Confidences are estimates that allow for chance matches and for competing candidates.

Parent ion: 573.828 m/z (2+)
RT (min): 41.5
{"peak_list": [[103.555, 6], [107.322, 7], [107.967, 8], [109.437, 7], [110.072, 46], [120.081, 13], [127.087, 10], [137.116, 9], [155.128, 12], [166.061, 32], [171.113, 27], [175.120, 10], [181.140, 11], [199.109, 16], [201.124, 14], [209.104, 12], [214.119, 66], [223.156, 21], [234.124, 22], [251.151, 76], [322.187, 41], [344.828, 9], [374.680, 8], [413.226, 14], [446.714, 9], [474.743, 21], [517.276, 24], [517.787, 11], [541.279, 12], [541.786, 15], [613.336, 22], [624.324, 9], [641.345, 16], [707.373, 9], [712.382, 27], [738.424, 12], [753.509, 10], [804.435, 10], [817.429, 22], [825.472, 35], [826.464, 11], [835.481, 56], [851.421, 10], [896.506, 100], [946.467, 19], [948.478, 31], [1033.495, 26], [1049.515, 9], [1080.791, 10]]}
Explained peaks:
- 181.140: y1 +R(+6)
- 641.345: y5
- 712.382: y6 +A
- 825.472: y7 +L
- 896.506: y8 +A
- 517.276: y9(2+) +H
- 251.151: b2 +LH
- 322.187: b3 +A
- 624.324: y5-NH3
- 223.156: a2
- 209.104: internal HA
- 110.072: imm. H
- 120.081: imm. F
Peptide: LHALAGFQQR(+6) [99%]
Modifications: a heavy SILAC label on R10
Theoretical neutral mass: 1145.6401 Da
Share of listed intensity explained: 42%
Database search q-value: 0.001

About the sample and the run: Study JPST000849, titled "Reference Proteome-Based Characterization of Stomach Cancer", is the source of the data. In terms of species, the sample is from Homo sapiens. Sample conditions: strain: SNU-1; material: cells; health: stomach cancer; fraction: fraction 7. For digestion, trypsin was used. The instrument in this experiment was Q Exactive; ions were fragmented by HCD.